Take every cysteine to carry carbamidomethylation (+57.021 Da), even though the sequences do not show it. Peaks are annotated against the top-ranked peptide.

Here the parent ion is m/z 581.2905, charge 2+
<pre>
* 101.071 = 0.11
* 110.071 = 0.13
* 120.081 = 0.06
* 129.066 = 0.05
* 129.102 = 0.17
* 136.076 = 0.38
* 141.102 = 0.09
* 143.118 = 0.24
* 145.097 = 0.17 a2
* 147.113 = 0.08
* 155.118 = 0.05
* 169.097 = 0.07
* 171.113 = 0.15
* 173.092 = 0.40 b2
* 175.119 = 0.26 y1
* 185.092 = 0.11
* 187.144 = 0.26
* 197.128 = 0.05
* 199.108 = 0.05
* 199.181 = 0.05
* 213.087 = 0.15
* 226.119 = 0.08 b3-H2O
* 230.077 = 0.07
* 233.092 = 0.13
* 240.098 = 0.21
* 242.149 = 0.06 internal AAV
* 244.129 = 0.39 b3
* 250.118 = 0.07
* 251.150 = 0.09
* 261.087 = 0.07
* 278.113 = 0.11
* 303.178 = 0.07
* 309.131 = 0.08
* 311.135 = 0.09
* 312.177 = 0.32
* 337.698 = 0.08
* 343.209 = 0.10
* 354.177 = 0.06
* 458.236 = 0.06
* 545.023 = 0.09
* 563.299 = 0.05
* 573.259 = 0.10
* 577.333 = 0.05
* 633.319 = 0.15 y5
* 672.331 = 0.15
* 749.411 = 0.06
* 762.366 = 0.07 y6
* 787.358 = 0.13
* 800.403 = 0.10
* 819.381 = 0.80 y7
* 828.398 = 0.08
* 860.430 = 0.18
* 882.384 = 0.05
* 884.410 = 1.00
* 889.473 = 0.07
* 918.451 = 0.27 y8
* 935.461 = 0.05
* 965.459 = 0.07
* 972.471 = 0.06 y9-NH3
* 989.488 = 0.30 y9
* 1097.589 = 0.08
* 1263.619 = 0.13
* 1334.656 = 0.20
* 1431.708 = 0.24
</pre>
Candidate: TAAVGESEIER
Certainty: high, 99%
Lower-ranked matches: nothing close
PTMs: none
Calculated mass: 1160.5673 Da
Precursor error: -0.8 ppm
Matched intensity: 31%

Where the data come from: Organism(s): Nicotiana benthamiana. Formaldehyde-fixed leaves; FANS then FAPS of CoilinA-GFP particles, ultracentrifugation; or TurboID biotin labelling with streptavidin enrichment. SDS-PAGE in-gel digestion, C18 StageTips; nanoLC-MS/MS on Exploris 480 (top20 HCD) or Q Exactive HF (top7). The enzyme used for digestion was trypsin. Fragment peaks have been charge-reduced to 1+ wherever their charge could be determined.